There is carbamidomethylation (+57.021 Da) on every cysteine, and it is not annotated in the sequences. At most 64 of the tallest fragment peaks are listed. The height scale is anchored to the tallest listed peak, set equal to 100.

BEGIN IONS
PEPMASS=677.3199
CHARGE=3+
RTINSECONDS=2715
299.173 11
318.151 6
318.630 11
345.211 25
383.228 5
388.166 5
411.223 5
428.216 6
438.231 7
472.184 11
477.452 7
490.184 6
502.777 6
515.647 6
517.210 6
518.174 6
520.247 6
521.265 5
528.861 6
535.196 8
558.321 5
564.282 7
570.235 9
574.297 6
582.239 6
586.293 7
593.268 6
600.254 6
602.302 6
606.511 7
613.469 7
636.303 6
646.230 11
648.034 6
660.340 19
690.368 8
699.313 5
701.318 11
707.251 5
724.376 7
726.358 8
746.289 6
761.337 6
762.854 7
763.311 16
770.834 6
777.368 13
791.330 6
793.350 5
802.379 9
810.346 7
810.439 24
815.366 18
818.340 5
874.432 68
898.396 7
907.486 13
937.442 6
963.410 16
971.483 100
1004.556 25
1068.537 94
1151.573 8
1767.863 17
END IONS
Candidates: {"AQVECLNM[Oxidation]PPPAVM[Oxidation]DPTK": "99%"}
Modifications: oxidation on M8 and oxidation on M14
Chemical formula: C85H140N22O29S3
Backbone bonds with an ion: 9 of 17
Precursor neutral mass: 2028.938 Da
Order not shown by the fragments: A1-V3, C5-L6, A12-D15, P16-K18
Matched peaks:
* 299.173 = b3
* 345.211 = y3
* 388.166 = int(CLN)
* 428.216 = b4
* 535.196 = int(CLNM[Oxidation])
* 570.235 = b5-H2O
* 701.318 = b6
* 777.368 = y7
* 793.350 = y14-NH3^2
* 815.366 = b7
* 874.432 = y8
* 907.486 = y9-CH4SO
* 971.483 = y9
* 1068.537 = y10
* 1151.573 = y11-CH4SO

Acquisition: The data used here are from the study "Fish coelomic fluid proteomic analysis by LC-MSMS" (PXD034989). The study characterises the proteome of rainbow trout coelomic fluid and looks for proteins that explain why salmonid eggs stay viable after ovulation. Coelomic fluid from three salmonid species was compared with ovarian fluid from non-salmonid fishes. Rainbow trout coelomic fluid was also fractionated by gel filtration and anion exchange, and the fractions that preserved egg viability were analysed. Digest: trypsin. Mass spectrometer: timsTOF Pro.